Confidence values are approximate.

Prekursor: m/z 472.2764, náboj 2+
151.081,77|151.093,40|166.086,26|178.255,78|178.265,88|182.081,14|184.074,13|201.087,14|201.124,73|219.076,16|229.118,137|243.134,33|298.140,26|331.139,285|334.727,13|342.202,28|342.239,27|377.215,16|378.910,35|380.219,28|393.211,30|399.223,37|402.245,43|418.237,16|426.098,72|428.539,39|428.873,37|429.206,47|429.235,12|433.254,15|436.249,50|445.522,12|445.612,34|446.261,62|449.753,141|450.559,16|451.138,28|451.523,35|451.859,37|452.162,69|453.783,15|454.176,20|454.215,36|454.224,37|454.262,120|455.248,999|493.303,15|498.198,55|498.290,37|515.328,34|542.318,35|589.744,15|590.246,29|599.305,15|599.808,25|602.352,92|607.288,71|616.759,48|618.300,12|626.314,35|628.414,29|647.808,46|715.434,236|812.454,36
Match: VEIGVADKI - 99%
Elemental formula: C42H74N10O14 | Mass error: -0.4 ppm | Share of listed intensity explained: 19% | Protein: N-myc-interactor (NMI, Q13287) | Position in protein: 208-216 | Organism: Homo sapiens | Observed mass: 942.538 Da | Residues the ladder does not order: V1-E2, A6-K8
Explained peaks:
201.124,a2
229.118,b2
342.202,b3
399.223,b4
429.235,y4-NH3
446.261,y4
498.290,b5
602.352,y6
715.434,y7
812.454,b8
Probable second peptide in the scan: DTVLIGAVR, charge 2, m/z 472.28; its peaks: y4 402.245, y5 515.328, b5 542.318, y6 628.414

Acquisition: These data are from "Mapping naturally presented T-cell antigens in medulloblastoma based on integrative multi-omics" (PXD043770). The biological source of the sample is Homo sapiens. Experimental condition: material: brain tumor tissue; clinical group: medulloblastoma; extract: HLA class I immunoprecipitation (W6/32). The experiment did not involve protease digestion of the sample. Acquisition: CID on Orbitrap Fusion Lumos.